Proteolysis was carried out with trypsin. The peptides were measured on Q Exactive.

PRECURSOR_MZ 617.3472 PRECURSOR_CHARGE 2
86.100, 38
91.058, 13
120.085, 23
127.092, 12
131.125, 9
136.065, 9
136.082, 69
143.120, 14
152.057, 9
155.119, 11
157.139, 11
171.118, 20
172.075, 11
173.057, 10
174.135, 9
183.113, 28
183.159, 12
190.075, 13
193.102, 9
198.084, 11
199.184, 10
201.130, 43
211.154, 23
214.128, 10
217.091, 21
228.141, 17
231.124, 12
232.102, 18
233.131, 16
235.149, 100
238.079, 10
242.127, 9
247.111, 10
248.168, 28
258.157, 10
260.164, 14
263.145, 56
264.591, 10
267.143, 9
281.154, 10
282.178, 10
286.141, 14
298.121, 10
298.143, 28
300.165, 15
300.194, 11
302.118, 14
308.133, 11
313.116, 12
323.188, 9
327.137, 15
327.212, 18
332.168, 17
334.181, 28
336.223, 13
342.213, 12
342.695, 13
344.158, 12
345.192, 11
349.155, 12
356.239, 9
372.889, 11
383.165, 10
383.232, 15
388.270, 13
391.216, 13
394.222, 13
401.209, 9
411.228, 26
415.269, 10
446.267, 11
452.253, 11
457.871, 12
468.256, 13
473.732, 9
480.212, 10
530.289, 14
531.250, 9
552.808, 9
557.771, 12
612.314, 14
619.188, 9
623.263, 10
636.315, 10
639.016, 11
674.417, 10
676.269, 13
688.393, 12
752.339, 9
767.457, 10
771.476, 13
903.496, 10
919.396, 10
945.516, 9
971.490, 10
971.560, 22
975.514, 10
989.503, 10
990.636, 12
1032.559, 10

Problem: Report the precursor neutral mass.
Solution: Multiplying (m/z − 1.00728) by 2 gives a neutral mass of 1232.680 Da.

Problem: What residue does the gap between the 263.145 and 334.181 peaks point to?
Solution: Peak-to-peak difference 71.036; matches alanine (A), residue mass 71.037.

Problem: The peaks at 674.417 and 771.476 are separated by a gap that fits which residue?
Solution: The gap equals 97.059 and corresponds to proline (P), which has a residue mass of 97.053.

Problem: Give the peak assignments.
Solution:
- 248.168: y2
- 674.417: y6
- 771.476: y7
- 971.560: y9
- 263.145: b2
- 334.181: b3
- 136.082: a1
- 235.149: a2
- 86.100: immonium L/I

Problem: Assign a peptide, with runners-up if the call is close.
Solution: YVAEPIAELTK
Match confidence: 0.99

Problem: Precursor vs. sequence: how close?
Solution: Theoretical m/z = 617.3399, thus error = +11.8 ppm.